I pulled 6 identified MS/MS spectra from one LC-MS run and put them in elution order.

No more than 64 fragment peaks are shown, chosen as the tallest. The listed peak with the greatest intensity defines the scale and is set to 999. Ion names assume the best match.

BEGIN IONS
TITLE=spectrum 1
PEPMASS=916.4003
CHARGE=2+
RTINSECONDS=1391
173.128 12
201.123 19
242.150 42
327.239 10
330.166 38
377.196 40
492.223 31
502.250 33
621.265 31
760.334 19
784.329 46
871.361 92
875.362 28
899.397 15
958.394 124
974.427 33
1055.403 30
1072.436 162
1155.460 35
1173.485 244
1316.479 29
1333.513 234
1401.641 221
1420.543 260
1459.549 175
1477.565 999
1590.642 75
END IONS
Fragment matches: 377.196 [y3 +MAR] | 492.223 [y4 +D] | 621.265 [y5 +E] | 784.329 [y6 +Y] | 871.361 [y7 +S] | 958.394 [y8 +S] | 1072.436 [y9 +N] | 1173.485 [y10 +T] | 1333.513 [y11 +C(+57.02)] | 1420.543 [y12 +S] | 1477.565 [y13 +G] | 1590.642 [y14 +I] | 242.150 [b3 +AGL] | 1055.403 [y9-NH3] | 1316.479 [y11-NH3] | 1459.549 [y13-H2O]
Shortlist:
1. AGLIGSC(+57.02)TNSSYEDMAR (0.99)
Modified residues: carbamidomethylation on C7
Error: -0.9 ppm

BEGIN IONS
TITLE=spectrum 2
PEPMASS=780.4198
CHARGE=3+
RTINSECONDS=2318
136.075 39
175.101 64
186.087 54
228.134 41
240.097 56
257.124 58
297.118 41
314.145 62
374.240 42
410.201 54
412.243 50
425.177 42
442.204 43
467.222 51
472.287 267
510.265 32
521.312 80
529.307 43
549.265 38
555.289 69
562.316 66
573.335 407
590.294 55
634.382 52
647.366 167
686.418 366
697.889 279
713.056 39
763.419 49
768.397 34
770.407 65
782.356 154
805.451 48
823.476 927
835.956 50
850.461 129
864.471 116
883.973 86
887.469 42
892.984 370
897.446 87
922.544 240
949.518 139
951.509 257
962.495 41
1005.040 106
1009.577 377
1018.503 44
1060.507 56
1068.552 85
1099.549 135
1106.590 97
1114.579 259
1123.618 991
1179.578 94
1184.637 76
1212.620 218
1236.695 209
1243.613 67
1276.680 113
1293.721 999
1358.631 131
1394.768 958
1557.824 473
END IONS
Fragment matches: 472.287 [y4] | 573.335 [y5 +T] | 686.418 [y6 +I] | 823.476 [y7 +H] | 412.243 [y7(2+)] | 922.544 [y8 +V] | 1009.577 [y9 +S] | 1123.618 [y10 +N] | 562.316 [y10(2+)] | 1236.695 [y11 +I] | 1293.721 [y12 +G] | 647.366 [y12(2+)] | 1394.768 [y13 +T] | 697.889 [y13(2+)] | 1557.824 [y14 +Y] | 835.956 [y15(2+) +L] | 864.471 [y16(2+) +G] | 892.984 [y17(2+) +G] | 949.518 [y18(2+) +L] | 186.087 [b2 +GQ] | 314.145 [b3 +Q] | 442.204 [b4 +Q] | 555.289 [b5 +L] | 228.134 [y4-NH3(2+)] | 1106.590 [y10-NH3] | 770.407 [y14-H2O(2+)] | 1005.040 [y19-NH3(2+)] | 297.118 [b3-NH3] | 425.177 [b4-NH3] | 257.124 [int(QQ)] | 136.075 [imm. Y]
Shortlist:
1. GQQQLGGLYTGINSVHITPLSR (0.99)
Modified residues: none
Error: -0.8 ppm
Protein match: 2-isopropylmalate synthase (PPAR00522_LOCUS18002, A0A7S0VD69)
Probable co-eluting peptide: AMDEYTSEIFLGGK/2 at m/z 780.86, with 374.240 [y4] | 850.461 [y8] | 951.509 [y9] | 1114.579 [y10] | 1243.613 [y11]

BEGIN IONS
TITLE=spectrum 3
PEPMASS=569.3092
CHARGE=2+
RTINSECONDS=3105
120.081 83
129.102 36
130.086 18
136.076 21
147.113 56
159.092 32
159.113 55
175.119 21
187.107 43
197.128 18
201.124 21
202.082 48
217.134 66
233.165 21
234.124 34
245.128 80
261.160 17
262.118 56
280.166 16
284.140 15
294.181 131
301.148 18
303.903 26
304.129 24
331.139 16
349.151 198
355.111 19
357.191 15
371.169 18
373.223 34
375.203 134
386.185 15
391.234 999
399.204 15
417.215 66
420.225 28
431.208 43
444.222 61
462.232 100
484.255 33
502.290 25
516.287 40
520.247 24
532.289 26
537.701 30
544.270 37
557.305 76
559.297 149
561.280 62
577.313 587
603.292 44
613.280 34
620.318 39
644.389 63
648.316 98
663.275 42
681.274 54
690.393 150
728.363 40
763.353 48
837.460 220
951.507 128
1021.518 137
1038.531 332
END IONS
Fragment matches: 147.113 [y1 +K] | 294.181 [y2 +F] | 391.234 [y3 +P] | 577.313 [y4 +W] | 690.393 [y5 +L] | 837.460 [y6 +F] | 951.507 [y7 +N] | 1038.531 [y8 +S] | 187.107 [b2 +VS] | 301.148 [b3 +N] | 129.102 [y1-H2O] | 130.086 [y1-NH3] | 373.223 [y3-H2O] | 1021.518 [y8-NH3] | 544.270 [b5-NH3] | 159.113 [a2] | 202.082 [int(SN)] | 217.134 [int(PF-CO)] | 233.165 [int(FL-CO)] | 234.124 [int(NF-CO)] | 245.128 [int(PF)] | 261.160 [int(FL)] | 262.118 [int(NF)] | 284.140 [int(WP)] | 331.139 [int(SNF-H2O)] | 349.151 [int(SNF)] | 375.203 [int(NFL)] | 431.208 [int(WPF)] | 462.232 [int(SNFL)] | 561.280 [int(NFLW)] | 120.081 [imm. F] | 159.092 [imm. W]
Shortlist:
1. VSNFLWPFK (0.99)
Modified residues: none
Error: +1.7 ppm
Protein match: 60S ribosomal protein L7 (PPAR00522_LOCUS6996, A0A7S0YHE6)

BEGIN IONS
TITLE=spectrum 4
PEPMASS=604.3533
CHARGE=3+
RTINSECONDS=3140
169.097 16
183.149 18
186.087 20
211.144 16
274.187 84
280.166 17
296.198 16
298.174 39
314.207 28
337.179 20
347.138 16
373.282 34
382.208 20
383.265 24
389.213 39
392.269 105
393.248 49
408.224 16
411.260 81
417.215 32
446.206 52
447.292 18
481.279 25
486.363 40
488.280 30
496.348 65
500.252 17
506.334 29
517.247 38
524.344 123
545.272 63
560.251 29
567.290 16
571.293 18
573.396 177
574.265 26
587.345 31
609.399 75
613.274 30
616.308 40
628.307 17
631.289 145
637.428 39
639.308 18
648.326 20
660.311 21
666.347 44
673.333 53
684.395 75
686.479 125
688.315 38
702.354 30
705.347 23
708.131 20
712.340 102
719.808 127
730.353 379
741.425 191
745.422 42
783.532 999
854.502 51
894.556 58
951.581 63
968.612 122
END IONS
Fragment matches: 373.282 [y3 +LLK] | 486.363 [y4 +L] | 573.396 [y5 +S] | 686.479 [y6 +L] | 783.532 [y7 +P] | 392.269 [y7(2+)] | 968.612 [y9 +GQ] | 417.215 [b4] | 545.272 [b6 +GA] | 616.308 [b7 +A] | 673.333 [b8 +G] | 730.353 [b9 +G] | 383.265 [y7-H2O(2+)] | 894.556 [y8-NH3] | 447.292 [y8-H2O(2+)] | 951.581 [y9-NH3] | 481.279 [b6-CH4SO] | 712.340 [b9-H2O] | 702.354 [a9] | 183.149 [int(PL-CO)] | 186.087 [int(GQ)] | 211.144 [int(PL)] | 280.166 [int(PLS-H2O)] | 296.198 [int(LSL-H2O)] | 298.174 [int(PLS)] | 314.207 [int(LSL)] | 347.138 [int(M(+15.99)GAA)] | 411.260 [int(PLSL)] | 524.344 [int(PLSLL)] | 637.428 [int(PLSLLL)]
Shortlist:
1. VAVM(+15.99)GAAGGIGQPLSLLLK (0.99)
Modified residues: oxidation on M4
Error: -0.3 ppm
Protein match: Malate dehydrogenase (PPAR00522_LOCUS4260, A0A6U0UL10)

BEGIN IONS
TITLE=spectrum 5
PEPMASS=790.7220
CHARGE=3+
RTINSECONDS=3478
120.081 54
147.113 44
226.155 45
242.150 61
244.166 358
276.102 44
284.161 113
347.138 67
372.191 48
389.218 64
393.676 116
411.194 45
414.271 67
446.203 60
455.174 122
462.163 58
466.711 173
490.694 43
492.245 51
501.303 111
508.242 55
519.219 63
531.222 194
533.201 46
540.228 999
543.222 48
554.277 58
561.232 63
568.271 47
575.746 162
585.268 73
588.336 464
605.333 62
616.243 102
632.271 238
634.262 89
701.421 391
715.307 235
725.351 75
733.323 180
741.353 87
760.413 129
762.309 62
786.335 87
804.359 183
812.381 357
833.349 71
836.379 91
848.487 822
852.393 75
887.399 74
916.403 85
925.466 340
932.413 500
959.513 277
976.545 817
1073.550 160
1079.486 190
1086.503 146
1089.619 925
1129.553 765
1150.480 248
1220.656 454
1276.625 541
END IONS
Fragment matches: 147.113 [y1 +K] | 244.166 [y2 +P] | 414.271 [y4 +GL] | 501.303 [y5 +S] | 588.336 [y6 +S] | 701.421 [y7 +I] | 848.487 [y8 +F] | 976.545 [y9 +Q] | 1089.619 [y10 +L] | 1220.656 [y11 +M] | 446.203 [b4] | 561.232 [b5 +D] | 632.271 [b6 +A] | 733.323 [b7 +T] | 804.359 [b8 +A] | 932.413 [b9 +Q] | 1150.480 [b11 +M(+15.99)A] | 226.155 [y2-H2O] | 242.150 [y5-H2O(2+)] | 959.513 [y9-NH3] | 543.222 [b5-H2O] | 568.271 [b6-CH4SO] | 715.307 [b7-H2O] | 786.335 [b8-H2O] | 276.102 [int(M(+15.99)Q)] | 347.138 [int(AM(+15.99)Q)] | 389.218 [int(LQF)] | 462.163 [int(AM(+15.99)QD)] | 120.081 [imm. F]
Shortlist:
1. VAM(+15.99)QDATAQM(+15.99)AMLQFISSGLPK (0.99)
Modified residues: oxidation on M3 and oxidation on M10
Error: +0.5 ppm

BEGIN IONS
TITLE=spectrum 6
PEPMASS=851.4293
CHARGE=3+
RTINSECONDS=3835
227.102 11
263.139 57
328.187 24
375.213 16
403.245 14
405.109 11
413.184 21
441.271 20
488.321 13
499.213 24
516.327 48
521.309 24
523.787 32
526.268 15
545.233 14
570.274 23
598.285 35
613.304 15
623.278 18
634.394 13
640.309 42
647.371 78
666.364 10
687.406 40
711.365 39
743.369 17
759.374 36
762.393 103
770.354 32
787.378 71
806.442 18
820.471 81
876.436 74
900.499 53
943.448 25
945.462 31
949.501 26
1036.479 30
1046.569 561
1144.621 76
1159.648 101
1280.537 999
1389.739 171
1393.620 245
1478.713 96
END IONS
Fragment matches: 521.309 [y4] | 634.394 [y5 +L] | 820.471 [y6 +W] | 949.501 [y7 +E] | 1046.569 [y8 +P] | 523.787 [y8(2+)] | 1159.648 [y9 +I] | 403.245 [b3 +RVF] | 516.327 [b4 +I] | 647.371 [b5 +M] | 762.393 [b6 +D] | 876.436 [b7 +N] | 1036.479 [b8 +C(+57.02)] | 1280.537 [b10 +ED] | 1393.620 [b11 +I] | 227.102 [int(PE)] | 405.109 [int(C(+57.02)ED)] | 413.184 [int(PEW)] | 526.268 [int(IPEW)] | 640.309 [int(PEWLN)] | 787.378 [int(PEWLNF)]
Shortlist:
1. RVFIMDNC(+57.02)EDIIPEWLNFIK (0.99)
Modified residues: carbamidomethylation on C8
Error: +2.2 ppm
Protein match: Histidine kinase/HSP90-like ATPase domain-containing protein (PPAR00522_LOCUS4329, A0A7S0YC02)

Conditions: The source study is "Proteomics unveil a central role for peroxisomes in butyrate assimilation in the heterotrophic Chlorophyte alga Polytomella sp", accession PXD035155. Species: Polytomella sp. SAG 198.80. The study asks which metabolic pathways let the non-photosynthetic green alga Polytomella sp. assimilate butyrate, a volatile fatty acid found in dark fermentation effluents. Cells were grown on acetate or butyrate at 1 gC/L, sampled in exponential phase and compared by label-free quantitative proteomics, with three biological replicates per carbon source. Recorded for this sample: strain: SAG 198.80; material: cells; medium: HBP medium with butyrate (1 gC/L); time: exponential growth phase. Digestion was done with trypsin. Data were collected on Q Exactive HF.